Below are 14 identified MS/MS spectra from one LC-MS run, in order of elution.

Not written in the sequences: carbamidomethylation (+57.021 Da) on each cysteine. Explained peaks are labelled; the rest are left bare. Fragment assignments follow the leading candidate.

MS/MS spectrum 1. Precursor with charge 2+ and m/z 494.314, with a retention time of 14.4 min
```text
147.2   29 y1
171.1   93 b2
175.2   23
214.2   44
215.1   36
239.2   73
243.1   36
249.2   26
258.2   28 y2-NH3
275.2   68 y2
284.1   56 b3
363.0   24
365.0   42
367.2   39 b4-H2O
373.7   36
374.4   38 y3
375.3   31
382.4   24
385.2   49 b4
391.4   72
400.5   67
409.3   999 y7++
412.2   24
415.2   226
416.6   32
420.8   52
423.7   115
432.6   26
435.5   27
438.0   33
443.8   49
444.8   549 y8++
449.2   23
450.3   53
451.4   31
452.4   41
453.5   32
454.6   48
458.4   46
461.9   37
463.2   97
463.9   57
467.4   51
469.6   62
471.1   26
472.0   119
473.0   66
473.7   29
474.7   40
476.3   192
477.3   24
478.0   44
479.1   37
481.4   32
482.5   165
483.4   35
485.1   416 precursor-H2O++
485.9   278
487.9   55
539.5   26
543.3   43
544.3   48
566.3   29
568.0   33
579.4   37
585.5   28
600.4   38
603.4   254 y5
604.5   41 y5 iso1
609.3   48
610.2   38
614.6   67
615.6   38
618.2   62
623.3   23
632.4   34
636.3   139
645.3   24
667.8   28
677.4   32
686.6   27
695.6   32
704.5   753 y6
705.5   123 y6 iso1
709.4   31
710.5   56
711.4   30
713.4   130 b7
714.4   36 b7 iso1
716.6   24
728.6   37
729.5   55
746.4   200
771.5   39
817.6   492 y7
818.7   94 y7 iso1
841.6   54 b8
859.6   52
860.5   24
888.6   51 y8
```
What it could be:
1. VAITTQVKK: 99%
Formula: C44H82N12O13; Theoretical neutral mass: 986.6124 Da; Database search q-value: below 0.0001

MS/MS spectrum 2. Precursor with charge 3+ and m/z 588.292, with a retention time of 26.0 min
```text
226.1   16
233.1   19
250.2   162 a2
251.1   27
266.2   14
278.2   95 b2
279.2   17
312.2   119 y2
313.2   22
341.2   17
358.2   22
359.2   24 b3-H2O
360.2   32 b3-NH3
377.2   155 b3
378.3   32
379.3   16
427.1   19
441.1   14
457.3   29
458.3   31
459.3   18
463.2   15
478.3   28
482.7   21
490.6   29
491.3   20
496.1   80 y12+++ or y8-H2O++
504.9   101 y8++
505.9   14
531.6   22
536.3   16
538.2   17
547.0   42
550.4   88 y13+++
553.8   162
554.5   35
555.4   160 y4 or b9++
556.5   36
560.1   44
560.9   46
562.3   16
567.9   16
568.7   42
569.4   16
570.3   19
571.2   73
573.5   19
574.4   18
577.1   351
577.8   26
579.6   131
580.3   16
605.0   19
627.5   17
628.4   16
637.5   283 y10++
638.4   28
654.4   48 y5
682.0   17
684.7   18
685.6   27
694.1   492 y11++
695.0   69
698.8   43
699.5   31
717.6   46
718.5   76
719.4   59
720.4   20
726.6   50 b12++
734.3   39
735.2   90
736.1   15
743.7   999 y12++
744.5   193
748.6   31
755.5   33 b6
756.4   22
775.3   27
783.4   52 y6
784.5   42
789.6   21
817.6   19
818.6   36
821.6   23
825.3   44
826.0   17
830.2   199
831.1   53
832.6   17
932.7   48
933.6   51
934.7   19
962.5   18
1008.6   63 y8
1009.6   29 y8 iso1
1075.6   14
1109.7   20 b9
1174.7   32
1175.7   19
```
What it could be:
1. NYVLHQPQEVQDHR: 99%
Formula: C76H115N25O24; Theoretical neutral mass: 1761.8547 Da; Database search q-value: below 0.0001

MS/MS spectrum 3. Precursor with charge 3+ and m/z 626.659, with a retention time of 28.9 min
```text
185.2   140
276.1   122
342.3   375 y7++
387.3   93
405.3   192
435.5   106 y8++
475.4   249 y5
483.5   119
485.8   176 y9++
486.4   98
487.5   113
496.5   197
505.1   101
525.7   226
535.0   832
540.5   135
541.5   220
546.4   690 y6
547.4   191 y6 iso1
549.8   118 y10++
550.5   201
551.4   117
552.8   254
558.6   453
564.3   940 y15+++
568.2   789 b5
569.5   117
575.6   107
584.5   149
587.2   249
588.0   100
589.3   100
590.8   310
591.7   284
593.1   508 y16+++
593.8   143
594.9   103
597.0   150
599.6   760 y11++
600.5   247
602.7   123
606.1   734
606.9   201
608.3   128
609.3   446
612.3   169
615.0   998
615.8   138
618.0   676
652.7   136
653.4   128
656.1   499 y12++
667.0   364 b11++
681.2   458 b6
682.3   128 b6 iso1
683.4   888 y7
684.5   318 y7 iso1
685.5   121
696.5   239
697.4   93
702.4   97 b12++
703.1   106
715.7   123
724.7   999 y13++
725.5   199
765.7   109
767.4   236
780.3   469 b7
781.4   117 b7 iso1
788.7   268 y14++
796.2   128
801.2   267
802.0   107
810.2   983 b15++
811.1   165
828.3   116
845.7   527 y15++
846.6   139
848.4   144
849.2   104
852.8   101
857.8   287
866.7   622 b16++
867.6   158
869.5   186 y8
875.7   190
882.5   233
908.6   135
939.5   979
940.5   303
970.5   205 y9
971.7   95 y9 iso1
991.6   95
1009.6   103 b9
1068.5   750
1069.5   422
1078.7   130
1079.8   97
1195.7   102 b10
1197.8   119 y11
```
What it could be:
1. TSNQHIVQTWHASGALK: 99%
Formula: C82H128N26O25; Theoretical neutral mass: 1876.9544 Da; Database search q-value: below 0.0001

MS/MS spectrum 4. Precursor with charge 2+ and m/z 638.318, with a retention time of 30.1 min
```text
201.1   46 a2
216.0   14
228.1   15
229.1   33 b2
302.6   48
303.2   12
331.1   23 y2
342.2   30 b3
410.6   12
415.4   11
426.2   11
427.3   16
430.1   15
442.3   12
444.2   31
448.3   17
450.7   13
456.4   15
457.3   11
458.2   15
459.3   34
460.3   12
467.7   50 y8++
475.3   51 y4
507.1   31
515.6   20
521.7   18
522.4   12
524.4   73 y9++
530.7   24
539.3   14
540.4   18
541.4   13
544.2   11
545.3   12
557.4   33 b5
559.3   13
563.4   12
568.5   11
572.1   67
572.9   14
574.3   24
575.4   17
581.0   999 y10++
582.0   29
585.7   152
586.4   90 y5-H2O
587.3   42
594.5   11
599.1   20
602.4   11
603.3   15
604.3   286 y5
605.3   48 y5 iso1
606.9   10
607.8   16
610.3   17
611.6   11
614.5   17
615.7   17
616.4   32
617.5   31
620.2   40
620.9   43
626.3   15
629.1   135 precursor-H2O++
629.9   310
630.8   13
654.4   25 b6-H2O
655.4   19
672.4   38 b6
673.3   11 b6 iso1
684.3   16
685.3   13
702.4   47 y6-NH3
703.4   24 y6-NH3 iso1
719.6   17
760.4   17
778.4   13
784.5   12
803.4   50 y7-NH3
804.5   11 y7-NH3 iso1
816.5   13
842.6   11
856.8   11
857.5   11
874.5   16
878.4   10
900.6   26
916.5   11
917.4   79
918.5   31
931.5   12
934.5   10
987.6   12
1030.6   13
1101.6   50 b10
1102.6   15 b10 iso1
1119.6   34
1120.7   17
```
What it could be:
1. DLINTDEGSRR: 99%
Formula: C50H86N18O21; Theoretical neutral mass: 1274.6215 Da; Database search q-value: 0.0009

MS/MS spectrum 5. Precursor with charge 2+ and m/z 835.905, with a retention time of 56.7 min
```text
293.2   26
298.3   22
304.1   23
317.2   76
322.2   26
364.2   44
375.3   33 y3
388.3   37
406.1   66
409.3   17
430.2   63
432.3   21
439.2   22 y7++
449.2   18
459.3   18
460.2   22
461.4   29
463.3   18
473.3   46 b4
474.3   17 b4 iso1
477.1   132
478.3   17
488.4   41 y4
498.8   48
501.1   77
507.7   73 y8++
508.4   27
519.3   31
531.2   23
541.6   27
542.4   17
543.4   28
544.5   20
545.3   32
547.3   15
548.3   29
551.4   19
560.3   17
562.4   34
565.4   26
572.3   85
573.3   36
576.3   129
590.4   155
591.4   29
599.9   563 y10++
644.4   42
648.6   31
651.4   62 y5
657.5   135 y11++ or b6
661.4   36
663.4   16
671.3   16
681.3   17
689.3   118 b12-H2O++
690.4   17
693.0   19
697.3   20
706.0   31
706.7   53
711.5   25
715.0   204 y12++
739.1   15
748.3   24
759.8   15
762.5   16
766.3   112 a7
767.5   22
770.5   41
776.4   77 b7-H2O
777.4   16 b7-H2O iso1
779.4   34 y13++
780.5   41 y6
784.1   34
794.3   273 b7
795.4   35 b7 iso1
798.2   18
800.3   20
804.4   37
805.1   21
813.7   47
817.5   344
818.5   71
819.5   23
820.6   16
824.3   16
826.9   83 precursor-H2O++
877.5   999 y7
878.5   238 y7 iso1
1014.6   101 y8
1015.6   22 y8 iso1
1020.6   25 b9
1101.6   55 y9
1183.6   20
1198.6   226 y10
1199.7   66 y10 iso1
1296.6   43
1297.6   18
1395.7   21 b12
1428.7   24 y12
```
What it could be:
1. IEDDPSHPEYIVTR: 99%
Formula: C73H111N19O26; Theoretical neutral mass: 1669.7948 Da; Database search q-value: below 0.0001

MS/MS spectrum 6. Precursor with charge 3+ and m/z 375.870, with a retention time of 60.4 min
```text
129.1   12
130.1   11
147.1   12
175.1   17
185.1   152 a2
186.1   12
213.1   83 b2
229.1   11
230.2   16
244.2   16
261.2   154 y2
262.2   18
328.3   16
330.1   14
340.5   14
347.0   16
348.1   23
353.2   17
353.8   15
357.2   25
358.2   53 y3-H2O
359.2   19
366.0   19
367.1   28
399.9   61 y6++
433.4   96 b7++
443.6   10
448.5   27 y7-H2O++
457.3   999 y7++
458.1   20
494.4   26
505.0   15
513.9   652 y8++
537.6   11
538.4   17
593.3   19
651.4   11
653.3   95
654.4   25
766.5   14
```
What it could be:
1. VIDFFKDNK: 99%
Formula: C53H80N12O15; Theoretical neutral mass: 1124.5866 Da; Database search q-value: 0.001

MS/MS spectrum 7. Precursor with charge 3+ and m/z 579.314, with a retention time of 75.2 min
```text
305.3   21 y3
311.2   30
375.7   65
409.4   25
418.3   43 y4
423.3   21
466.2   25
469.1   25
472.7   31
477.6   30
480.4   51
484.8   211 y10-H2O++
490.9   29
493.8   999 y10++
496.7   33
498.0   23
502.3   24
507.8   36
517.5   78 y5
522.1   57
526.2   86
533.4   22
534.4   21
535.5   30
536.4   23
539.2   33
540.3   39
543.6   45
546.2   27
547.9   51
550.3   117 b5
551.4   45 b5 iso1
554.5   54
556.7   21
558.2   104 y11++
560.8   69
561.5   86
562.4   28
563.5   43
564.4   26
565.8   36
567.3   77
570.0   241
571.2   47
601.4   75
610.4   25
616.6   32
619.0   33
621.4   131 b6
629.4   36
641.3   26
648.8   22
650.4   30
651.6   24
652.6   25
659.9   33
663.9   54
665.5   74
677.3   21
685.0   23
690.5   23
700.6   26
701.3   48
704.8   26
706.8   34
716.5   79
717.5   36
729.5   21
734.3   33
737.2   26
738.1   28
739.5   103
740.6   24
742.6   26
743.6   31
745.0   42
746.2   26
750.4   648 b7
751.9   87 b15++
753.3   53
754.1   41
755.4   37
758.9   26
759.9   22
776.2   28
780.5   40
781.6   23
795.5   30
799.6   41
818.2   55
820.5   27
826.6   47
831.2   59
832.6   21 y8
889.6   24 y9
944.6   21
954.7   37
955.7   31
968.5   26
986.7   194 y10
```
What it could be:
1. HAIDIAEPGDTVVLASK: 99%
Formula: C76H126N20O26; Theoretical neutral mass: 1734.9152 Da; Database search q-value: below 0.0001

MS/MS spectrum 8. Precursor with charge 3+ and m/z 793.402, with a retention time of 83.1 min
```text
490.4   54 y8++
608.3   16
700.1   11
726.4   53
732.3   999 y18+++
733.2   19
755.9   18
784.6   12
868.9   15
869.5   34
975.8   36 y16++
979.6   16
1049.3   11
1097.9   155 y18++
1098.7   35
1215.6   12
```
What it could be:
1. LAPFNVTLQHYDPINQQDHK: 90%
Formula: C107H160N30O32; Theoretical neutral mass: 2377.1815 Da; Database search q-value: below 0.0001

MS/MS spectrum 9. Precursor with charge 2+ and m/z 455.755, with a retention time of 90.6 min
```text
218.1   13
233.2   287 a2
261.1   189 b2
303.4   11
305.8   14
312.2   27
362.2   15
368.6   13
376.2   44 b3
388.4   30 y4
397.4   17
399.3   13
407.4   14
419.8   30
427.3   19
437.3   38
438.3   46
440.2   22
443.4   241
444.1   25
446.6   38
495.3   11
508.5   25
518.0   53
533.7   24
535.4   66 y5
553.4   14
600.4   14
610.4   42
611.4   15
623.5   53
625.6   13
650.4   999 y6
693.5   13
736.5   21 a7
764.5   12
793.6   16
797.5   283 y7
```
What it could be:
1. IFDFGIAK: 99%
Formula: C45H67N9O11; Theoretical neutral mass: 909.4960 Da; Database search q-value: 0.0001

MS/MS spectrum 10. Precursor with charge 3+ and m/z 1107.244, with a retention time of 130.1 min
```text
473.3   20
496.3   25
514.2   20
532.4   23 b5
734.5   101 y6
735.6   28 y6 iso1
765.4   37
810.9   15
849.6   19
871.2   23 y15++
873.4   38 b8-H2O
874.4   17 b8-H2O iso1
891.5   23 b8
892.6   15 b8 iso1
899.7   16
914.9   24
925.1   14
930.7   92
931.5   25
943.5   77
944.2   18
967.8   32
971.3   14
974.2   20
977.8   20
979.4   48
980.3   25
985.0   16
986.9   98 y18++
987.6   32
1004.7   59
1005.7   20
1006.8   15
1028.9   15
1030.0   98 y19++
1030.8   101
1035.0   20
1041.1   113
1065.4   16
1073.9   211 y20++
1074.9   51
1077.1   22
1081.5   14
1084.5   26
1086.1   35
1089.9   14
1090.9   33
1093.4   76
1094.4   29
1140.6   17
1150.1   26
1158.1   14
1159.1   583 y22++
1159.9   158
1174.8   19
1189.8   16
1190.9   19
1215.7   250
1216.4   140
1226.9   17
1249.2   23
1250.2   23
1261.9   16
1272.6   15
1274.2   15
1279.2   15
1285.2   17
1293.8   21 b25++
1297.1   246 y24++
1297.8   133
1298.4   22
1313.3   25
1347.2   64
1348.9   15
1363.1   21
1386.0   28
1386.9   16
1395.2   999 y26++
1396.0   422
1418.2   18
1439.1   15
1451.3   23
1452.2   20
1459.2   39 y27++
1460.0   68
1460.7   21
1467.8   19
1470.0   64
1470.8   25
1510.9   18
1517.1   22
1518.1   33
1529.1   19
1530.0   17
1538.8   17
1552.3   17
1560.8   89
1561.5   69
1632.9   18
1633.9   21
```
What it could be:
1. SLSDEPVYILGSSSGSIVAMHVLKDYPEVVK: 99%
Formula: C149H239N35O48S; Theoretical neutral mass: 3318.7057 Da; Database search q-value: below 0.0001

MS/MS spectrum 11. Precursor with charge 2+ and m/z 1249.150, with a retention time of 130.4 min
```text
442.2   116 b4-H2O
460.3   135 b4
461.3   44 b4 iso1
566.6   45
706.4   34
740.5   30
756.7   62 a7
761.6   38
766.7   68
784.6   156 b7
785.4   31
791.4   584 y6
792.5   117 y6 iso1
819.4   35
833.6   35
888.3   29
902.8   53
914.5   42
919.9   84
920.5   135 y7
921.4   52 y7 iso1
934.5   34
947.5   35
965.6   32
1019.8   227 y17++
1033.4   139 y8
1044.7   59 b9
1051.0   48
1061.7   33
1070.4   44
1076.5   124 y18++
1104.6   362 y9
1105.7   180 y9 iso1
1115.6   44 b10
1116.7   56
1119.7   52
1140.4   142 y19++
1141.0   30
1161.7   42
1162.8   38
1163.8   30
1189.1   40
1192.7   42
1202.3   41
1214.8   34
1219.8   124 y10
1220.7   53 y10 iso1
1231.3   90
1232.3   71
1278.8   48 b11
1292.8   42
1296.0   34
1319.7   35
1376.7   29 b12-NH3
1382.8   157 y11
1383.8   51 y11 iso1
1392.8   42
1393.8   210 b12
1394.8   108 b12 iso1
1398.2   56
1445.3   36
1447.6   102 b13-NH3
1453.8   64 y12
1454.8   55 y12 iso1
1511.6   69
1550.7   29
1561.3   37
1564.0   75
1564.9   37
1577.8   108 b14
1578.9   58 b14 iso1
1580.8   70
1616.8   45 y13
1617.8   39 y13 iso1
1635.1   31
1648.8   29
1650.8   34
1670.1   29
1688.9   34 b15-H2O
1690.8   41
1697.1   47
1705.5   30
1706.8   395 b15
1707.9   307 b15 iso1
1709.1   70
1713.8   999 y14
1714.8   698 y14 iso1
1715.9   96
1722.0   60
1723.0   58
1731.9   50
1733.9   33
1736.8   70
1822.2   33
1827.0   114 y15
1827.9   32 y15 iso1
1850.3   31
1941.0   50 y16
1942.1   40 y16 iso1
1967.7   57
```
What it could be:
1. AFKLPNLPYAYDALEPYIDQR: 90%
Formula: C118H173N27O33; Theoretical neutral mass: 2496.2689 Da; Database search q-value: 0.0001

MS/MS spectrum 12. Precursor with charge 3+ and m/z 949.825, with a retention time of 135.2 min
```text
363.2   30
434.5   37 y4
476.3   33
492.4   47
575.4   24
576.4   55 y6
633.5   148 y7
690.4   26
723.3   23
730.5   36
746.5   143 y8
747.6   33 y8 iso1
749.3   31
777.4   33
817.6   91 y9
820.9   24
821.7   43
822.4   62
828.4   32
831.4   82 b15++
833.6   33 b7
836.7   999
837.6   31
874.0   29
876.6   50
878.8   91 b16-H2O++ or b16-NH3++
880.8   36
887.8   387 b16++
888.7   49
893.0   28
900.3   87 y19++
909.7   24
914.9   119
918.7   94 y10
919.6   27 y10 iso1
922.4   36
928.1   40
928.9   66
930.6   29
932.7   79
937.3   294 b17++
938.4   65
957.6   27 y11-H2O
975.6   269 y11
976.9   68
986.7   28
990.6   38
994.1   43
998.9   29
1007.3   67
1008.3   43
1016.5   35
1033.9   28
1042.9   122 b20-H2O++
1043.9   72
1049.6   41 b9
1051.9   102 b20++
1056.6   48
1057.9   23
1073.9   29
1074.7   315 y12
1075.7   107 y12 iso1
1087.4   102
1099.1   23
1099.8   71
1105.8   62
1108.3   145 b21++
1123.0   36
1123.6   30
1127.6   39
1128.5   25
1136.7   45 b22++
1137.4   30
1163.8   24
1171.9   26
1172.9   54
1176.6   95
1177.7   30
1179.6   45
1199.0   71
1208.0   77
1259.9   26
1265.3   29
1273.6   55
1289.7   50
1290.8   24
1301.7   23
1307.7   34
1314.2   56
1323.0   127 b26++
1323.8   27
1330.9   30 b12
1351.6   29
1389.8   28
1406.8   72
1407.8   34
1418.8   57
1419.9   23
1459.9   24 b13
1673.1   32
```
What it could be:
1. YGEDRVIDTPLAESNIVGTAIGAAMVGK: 99%
Formula: C123H203N33O42S; Theoretical neutral mass: 2846.4484 Da; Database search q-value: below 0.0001

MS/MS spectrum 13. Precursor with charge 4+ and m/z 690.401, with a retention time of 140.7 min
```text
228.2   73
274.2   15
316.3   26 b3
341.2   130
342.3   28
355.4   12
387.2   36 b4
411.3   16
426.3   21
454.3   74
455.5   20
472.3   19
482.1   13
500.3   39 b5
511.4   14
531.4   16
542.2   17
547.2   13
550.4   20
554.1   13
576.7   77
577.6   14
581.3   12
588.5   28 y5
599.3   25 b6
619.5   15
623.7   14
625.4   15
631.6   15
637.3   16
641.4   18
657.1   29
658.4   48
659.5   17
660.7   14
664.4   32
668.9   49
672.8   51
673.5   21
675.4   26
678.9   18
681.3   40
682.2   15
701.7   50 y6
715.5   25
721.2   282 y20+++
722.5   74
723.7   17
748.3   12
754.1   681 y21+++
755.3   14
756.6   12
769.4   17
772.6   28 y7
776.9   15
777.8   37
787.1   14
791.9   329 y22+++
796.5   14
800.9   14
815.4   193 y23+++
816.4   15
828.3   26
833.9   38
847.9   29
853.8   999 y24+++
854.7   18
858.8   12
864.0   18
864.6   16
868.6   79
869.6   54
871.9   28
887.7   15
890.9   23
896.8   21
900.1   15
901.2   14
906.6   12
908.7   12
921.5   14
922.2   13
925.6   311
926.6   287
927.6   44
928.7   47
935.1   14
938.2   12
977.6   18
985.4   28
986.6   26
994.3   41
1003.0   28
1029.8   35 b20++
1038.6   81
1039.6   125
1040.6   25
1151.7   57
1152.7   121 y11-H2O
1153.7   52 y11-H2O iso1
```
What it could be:
1. AEDAIVRPQIISGTHAITIALQSLLK: 99%
Formula: C123H212N34O37; Theoretical neutral mass: 2757.5753 Da; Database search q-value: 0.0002

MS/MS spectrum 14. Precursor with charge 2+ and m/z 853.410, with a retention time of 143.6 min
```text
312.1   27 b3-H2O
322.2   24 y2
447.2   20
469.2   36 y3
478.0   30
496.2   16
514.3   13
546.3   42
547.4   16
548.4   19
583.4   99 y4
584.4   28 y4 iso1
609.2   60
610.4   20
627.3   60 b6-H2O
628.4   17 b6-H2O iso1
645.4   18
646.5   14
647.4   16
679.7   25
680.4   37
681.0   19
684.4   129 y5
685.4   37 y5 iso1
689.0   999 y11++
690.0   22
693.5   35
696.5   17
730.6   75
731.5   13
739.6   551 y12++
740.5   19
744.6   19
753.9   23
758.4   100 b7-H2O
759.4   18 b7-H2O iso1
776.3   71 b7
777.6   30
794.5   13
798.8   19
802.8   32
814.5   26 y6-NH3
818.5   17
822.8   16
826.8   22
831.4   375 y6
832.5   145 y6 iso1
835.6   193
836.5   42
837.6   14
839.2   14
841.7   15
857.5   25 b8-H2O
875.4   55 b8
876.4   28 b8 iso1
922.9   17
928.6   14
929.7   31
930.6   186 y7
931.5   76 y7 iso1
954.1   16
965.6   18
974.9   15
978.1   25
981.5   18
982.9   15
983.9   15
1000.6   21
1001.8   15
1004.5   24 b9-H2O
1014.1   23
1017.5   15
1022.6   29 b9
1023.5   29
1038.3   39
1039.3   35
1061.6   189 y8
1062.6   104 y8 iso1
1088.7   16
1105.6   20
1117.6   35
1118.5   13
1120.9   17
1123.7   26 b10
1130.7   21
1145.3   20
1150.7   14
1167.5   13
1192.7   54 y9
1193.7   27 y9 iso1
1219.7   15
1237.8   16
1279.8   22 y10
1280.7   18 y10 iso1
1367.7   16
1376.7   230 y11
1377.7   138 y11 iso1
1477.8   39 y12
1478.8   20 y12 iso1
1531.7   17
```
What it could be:
1. EVTPSMMVFTNFFR: 99%
Formula: C78H116N18O21S2; Theoretical neutral mass: 1704.8004 Da; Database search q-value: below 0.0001

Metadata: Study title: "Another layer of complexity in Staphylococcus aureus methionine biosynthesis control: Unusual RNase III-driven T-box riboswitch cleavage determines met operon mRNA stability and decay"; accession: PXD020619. The sample originates from Staphylococcus aureus subsp. aureus str. Newman. Experimental condition: strain: Newman; material: cells; medium: chemically defined medium without methionine; treatment: methionine addition after methionine deprivation; dose: 10 mM methionine; time: 240 min after methionine addition; method: Orbitrap Elite, label-free. The proteins underwent trypsin digestion. Fragmentation technique: CID. Expect fragment mass errors of up to 0.5 m/z.